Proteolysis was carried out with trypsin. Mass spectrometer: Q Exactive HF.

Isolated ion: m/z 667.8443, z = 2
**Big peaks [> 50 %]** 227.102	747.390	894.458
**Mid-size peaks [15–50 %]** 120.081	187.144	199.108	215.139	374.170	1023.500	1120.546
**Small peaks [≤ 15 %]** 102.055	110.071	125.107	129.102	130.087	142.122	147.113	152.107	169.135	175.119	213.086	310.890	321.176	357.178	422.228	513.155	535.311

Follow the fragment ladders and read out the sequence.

The precursor at m/z 667.8443 with charge 2+ has a neutral mass of 1333.674 Da.

Here is the y series, read from the C-terminus and starting from water plus a proton (19.018):
y1 147.113: +128.095 = K
y3 321.176: +174.063 = maybe S + S
y4 422.228: +101.052 = T
y5 535.311: +113.083 = L/I
y7 747.390: +212.079 = maybe D + P; order not shown
y8 894.458: +147.068 = F
y9 1023.500: +129.042 = E
y10 1120.546: +97.046 = P
How far from the last y ion to MH+? 214.14 = maybe L/I + T; order not shown

What the steps support is <214.14>PEF<212.079>LT<174.063>K; they leave the rest open. L = Leu or Ile.

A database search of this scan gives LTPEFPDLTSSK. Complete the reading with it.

Gap 214.14 -> LT (214.132)
Gap 212.079 -> PD (212.080)
Gap 174.063 -> SS (174.064)
The whole peptide comes to 1333.677 Da, against 1333.674 measured.

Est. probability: 99%
Fragment matches: 147.113 -> y1, 321.176 -> y3, 422.228 -> y4, 535.311 -> y5, 747.390 -> y7, 894.458 -> y8, 1023.500 -> y9, 1120.546 -> y10, 215.139 -> b2, 129.102 -> y1-H2O, 130.087 -> y1-NH3, 187.144 -> a2, 199.108 -> int. TP, 213.086 -> int. PD, 227.102 -> int. PE, 374.170 -> int. PEF, 102.055 -> immonium E, 120.081 -> immonium F